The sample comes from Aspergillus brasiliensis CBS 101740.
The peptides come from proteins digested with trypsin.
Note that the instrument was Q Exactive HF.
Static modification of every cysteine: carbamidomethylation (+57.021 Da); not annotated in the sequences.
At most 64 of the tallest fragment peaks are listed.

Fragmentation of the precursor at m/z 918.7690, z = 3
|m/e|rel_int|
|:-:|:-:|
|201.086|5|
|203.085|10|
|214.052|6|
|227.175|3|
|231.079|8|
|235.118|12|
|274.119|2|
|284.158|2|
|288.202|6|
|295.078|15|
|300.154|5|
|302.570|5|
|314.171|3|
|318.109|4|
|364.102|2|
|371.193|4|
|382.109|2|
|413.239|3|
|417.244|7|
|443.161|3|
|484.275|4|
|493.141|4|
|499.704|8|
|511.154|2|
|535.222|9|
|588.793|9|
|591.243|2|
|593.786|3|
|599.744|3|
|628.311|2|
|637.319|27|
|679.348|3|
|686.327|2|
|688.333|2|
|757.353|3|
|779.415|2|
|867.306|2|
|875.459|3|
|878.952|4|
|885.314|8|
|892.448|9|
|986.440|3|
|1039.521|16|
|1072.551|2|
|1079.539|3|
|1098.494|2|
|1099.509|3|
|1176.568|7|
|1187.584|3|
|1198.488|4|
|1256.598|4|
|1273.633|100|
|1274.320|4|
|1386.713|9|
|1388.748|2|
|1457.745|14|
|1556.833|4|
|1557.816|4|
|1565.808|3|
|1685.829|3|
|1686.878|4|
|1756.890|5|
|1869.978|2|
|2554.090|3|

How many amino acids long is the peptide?
23 residues in total.

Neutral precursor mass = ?
The calculation (m/z − 1.00728) × 3 returns 2753.285 Da.

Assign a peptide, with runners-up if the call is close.
M[+15.9949]M[+15.9949]SETCLLAEVAIPHFNVFDELR
Estimated probability: 99%

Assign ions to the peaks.
288.202 -> y2; 417.244 -> y3; 679.348 -> y5; 892.448 -> y7; 1039.521 -> y8; 1176.568 -> y9; 588.793 -> y9^2; 1273.633 -> y10; 637.319 -> y10^2; 1386.713 -> y11; 1457.745 -> y12; 1556.833 -> y13; 1756.890 -> y15; 878.952 -> y15^2; 1869.978 -> y16; 295.078 -> b2; 382.109 -> b3; 511.154 -> b4; 885.314 -> b7; 1198.488 -> b10; 1256.598 -> y10-NH3; 628.311 -> y10-H2O^2; 231.079 -> b2-CH4SO; 318.109 -> b3-CH4SO; 364.102 -> b3-H2O; 493.141 -> b4-H2O; 867.306 -> b7-H2O; 201.086 -> int. AE; 227.175 -> int. LL; 235.118 -> int. PH; 274.119 -> int. CL; 300.154 -> int. AEV; 314.171 -> int. LAE; 371.193 -> int. AEVA; 413.239 -> int. LAEV